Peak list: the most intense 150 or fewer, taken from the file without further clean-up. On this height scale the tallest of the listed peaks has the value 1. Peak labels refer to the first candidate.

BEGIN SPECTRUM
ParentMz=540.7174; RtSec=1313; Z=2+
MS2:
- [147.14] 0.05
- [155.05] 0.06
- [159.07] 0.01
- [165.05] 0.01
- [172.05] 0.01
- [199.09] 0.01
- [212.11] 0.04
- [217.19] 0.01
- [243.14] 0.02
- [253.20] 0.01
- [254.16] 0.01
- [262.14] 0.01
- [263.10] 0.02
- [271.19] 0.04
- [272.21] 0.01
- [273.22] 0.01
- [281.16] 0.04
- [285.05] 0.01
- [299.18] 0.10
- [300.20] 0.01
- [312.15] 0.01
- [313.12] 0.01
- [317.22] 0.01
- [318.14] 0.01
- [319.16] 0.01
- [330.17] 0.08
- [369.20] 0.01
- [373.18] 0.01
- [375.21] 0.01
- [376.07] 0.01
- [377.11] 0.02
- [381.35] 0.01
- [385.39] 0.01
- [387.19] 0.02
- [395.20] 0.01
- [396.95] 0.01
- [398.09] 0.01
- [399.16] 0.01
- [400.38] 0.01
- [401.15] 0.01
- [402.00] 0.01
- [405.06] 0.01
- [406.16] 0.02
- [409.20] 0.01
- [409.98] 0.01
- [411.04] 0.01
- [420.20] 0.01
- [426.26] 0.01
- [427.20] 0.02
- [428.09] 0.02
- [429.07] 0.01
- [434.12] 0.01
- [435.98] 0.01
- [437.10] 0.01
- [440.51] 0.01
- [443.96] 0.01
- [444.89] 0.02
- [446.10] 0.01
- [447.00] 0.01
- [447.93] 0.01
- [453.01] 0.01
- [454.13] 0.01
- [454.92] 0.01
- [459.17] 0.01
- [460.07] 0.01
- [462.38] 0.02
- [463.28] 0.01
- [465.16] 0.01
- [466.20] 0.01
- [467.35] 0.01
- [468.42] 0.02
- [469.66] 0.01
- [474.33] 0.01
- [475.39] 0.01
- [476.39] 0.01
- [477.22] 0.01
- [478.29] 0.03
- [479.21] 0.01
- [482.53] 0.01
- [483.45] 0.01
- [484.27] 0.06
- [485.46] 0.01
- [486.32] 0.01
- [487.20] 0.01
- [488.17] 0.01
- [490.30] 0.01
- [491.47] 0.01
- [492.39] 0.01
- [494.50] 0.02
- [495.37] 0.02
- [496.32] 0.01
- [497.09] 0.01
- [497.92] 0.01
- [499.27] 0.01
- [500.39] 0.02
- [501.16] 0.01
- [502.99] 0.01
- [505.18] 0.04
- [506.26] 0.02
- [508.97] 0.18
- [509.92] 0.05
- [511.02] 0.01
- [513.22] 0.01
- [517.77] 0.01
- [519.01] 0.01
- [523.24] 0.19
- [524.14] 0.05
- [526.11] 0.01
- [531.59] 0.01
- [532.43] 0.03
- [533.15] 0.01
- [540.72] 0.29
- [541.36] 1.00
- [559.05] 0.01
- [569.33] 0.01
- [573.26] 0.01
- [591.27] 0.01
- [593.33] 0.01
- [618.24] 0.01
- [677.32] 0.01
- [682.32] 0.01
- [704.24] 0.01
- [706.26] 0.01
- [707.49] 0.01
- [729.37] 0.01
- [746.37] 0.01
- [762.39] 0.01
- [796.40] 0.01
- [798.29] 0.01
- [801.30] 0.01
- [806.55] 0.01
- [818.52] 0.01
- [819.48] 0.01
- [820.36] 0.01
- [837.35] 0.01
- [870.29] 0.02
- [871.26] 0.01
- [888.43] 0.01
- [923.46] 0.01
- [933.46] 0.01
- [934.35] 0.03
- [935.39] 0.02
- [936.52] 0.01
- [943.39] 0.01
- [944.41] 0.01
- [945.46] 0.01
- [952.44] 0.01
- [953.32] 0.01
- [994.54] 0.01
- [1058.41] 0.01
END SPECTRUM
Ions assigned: none
Best hit: unassigned

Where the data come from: Recorded for this sample: material: plasma extracellular vesicles. The protease used was trypsin. Acquisition details: instrument Orbitrap Fusion Lumos, fragmentation HCD. Fragment m/z values are accurate only to about 0.5.